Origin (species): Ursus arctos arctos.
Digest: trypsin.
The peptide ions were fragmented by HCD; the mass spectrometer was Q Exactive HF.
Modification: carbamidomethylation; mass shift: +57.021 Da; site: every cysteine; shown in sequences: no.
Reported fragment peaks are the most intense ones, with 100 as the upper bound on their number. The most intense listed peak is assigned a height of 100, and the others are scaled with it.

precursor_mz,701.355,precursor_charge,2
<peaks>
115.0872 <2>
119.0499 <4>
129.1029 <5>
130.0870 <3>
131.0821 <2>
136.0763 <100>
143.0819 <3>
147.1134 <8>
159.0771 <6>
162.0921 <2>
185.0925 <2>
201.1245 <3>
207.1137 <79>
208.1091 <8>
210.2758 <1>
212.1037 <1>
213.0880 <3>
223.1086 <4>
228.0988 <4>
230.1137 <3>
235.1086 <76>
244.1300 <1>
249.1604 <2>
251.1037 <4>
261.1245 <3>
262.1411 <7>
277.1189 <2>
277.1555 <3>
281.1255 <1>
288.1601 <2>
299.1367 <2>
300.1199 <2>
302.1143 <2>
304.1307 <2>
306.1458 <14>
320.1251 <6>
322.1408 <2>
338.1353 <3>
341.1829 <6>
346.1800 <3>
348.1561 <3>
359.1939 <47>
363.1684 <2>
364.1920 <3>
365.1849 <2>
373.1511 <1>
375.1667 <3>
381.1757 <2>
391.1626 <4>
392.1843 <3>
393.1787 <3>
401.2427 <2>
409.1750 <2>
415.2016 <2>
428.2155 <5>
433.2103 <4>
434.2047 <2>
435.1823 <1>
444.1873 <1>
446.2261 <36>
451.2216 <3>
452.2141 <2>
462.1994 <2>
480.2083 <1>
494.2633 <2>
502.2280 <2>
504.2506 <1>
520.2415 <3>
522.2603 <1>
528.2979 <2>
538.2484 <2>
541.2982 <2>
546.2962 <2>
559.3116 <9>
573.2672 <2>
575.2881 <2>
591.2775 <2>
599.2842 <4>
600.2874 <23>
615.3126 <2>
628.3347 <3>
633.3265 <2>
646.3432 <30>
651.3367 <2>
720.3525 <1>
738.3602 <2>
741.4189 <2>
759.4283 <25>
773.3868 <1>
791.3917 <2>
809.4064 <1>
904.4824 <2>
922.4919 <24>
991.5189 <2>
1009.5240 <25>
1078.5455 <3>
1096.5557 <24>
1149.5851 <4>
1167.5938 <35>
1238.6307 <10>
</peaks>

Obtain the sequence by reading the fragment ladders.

Precursor neutral mass is 1400.695 Da (m/z 701.355, charge state 2+).

y series | from C-terminus | start H2O + H+ (19.018):
y1 147.1134: +128.0956 = K
y2 262.1411: +115.0277 = D
y3 359.1939: +97.0528 = P
y4 446.2261: +87.0322 = S
y5 559.3116: +113.0855 = L/I
y6 646.3432: +87.0316 = S
y7 759.4283: +113.0851 = L/I
y8 922.4919: +163.0636 = Y
y9 1009.5240: +87.0321 = S
y10 1096.5557: +87.0317 = S
y11 1167.5938: +71.0381 = A
y12 1238.6307: +71.0369 = A
Delta mass, final y ion to intact peptide (MH+): 163.07 = Y

With a proton (1.007) as the starting point, the b ladder from the N-terminus reads:
b2 235.1086: +234.1013 = a gap (could be A + Y, or F + S, or H + P, in either order)
b3 306.1458: +71.0372 = A
b4 393.1787: +87.0329 = S
b5 480.2083: +87.0296 = S

YAASSYLSLSPDK, calculated mass 1400.682 Da, is the peptide that was matched. The ladders do not distinguish L from I.

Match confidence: 90%
Marked peaks:
- internal-AA-28, 115.0872
- y1-18, 129.1029
- y1-17, 130.0870
- internal-AS-28, 131.0821
- immonium Y, 136.0763
- internal-AA, 143.0819
- y1, 147.1134
- internal-AS, 159.0771
- internal-SP, 185.0925
- internal-LS, 201.1245
- a2, 207.1137
- internal-AAS-18, 212.1037
- internal-PD, 213.0880
- internal-SY-28, 223.1086
- internal-AAS, 230.1137
- b2, 235.1086
- y2-18, 244.1300
- internal-YL-28, 249.1604
- internal-SY, 251.1037
- y2, 262.1411
- internal-YL, 277.1555
- internal-SPD, 300.1199
- b3, 306.1458
- internal-SSY-18, 320.1251
- internal-SSY, 338.1353
- y3-18, 341.1829
- y3, 359.1939
- a4, 365.1849
- b4-18, 375.1667
- b4, 393.1787
- internal-LSLS, 401.2427
- internal-ASSY, 409.1750
- y4-18, 428.2155
- y4, 446.2261
- internal-SSYL, 451.2216
- a5, 452.2141
- b5-18, 462.1994
- b5, 480.2083
- y5-18, 541.2982
- y5, 559.3116
- y6-18, 628.3347
- y6, 646.3432
- y7-18, 741.4189
- y7, 759.4283
- y8-18, 904.4824
- y8, 922.4919
- y9-18, 991.5189
- y9, 1009.5240
- y10-18, 1078.5455
- y10, 1096.5557
- y11-18, 1149.5851
- y11, 1167.5938
- y12, 1238.6307